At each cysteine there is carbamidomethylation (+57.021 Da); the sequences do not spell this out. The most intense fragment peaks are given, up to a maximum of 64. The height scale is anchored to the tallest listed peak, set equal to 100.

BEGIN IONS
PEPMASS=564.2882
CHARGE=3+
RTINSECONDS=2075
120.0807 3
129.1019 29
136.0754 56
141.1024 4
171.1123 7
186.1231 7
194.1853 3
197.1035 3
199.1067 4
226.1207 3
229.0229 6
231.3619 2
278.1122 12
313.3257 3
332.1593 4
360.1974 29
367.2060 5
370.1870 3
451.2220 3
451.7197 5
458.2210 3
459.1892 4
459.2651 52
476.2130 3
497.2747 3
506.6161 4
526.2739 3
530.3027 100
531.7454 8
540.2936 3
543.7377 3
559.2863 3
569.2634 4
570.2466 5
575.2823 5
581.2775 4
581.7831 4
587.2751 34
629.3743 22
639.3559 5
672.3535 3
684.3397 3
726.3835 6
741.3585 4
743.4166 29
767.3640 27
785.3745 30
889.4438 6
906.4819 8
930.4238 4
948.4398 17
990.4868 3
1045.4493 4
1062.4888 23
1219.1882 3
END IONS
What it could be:
- KSQGGEPTYNVAVGRAG, probability 99%
Molecular formula: C71H115N23O25
Monoisotopic mass: 1689.8434 Da
Precursor mass error: -0.4 ppm
Share of listed intensity explained: 81%
Cleavages seen: 8 of 16
From protein: Profilin-2 (PFN2, P35080)
Position in protein: 91-107
Peptide ends: one end was not made by the enzyme
Residues whose order the peaks leave open: K1-E6, G14-G17
Peak annotations:
136.0754,immonium Y
171.1123,int. VA
199.1067,b2-NH3
278.1122,int. YN
360.1974,y4
459.2651,y5
476.2130,int. PTYN
530.3027,y6
531.7454,b10++
559.2863,a6
569.2634,b6-H2O
570.2466,b6-NH3
575.2823,int. PTYNV
581.2775,b11++
581.7831,b11++ M+1
587.2751,b6
629.3743,y7
684.3397,b7
726.3835,y8-NH3
743.4166,y8
767.3640,b8-H2O
785.3745,b8
889.4438,y9-NH3
906.4819,y9
930.4238,b9-H2O
948.4398,b9
990.4868,y10-NH3
1045.4493,b10-NH3
1062.4888,b10

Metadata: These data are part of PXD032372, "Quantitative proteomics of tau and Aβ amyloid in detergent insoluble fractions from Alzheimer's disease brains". The analysed material came from Homo sapiens. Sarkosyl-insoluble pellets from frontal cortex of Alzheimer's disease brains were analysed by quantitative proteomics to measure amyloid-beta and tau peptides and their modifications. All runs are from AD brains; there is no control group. Sample details: material: frontal cortex; clinical group: Alzheimer's disease. Digestion enzyme: Lys-N. Mass spectrometer Orbitrap Eclipse, fragmentation HCD.